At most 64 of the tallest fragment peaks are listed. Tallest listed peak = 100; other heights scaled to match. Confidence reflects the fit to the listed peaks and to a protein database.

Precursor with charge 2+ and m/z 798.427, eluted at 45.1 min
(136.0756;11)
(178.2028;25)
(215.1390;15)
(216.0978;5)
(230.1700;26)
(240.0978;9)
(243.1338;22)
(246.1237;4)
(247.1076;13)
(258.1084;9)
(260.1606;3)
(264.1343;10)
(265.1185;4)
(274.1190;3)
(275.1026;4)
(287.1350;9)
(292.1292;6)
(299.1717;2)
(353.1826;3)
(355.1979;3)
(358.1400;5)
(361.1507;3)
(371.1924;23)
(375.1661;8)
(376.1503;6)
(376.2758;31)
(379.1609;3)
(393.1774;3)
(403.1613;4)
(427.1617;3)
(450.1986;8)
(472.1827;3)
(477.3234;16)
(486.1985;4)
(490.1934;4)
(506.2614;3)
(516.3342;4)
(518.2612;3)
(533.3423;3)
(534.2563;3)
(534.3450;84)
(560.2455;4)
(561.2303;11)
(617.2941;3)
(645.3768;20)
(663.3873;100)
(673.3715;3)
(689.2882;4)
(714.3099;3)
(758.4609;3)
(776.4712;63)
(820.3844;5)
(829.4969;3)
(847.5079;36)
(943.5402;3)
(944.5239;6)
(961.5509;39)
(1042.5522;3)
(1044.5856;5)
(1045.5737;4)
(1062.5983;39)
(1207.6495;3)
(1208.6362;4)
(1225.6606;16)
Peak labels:
m/z 376.2758: y_1
m/z 477.3234: y_2
m/z 534.3450: y_3
m/z 663.3873: y_4
m/z 776.4712: y_5
m/z 847.5079: y_6
m/z 961.5509: y_7
m/z 1062.5983: y_8
m/z 1225.6606: y_9
m/z 243.1338: b_2
m/z 371.1924: b_3
m/z 534.2563: b_4
m/z 820.3844: b_7
m/z 516.3342: y_3-H2O
m/z 645.3768: y_4-H2O
m/z 758.4609: y_5-H2O
m/z 829.4969: y_6-H2O
m/z 943.5402: y_7-H2O
m/z 944.5239: y_7-NH3
m/z 1044.5856: y_8-H2O
m/z 1045.5737: y_8-NH3
m/z 1207.6495: y_9-H2O
m/z 1208.6362: y_9-NH3
m/z 353.1826: b_3-H2O
m/z 617.2941: b_5-H2O
m/z 215.1390: a_2
m/z 506.2614: a_4
m/z 216.0978: internal TN
m/z 240.0978: internal EQ-H2O
m/z 247.1076: internal YT-H2O
m/z 258.1084: internal EQ
m/z 264.1343: internal QY-CO
m/z 265.1185: internal YT
m/z 287.1350: internal TNA
m/z 292.1292: internal QY
m/z 299.1717: internal NAI
m/z 361.1507: internal YTN-H2O
m/z 375.1661: internal QYT-H2O
m/z 379.1609: internal YTN
m/z 393.1774: internal QYT
m/z 450.1986: internal YTNA
m/z 136.0756: immonium Y
m/z 230.1700: intact tag
Peptide: LEQYTNAIEGTK[TMT6plex]
Match confidence: 99%
Alternative assignments: none
Theoretical neutral mass: 1594.8405 Da
Matched intensity: 87%
Bond coverage: 10 of 11
Source protein: Caldesmon 1 (Cald1, E9QA15)
Observed mass: 1594.839 Da

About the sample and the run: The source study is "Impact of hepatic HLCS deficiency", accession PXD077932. Organism of origin: Mus musculus. Conditions of this sample: run type: fraction series; material: liver; genotype: Hlcs floxed; time: 24 h fasted; tmt mix: eGFP-injected control and iCre-injected Hlcs liver knockout; fraction: 22. Proteolysis was carried out with trypsin. Setup: Orbitrap Fusion Lumos, HCD.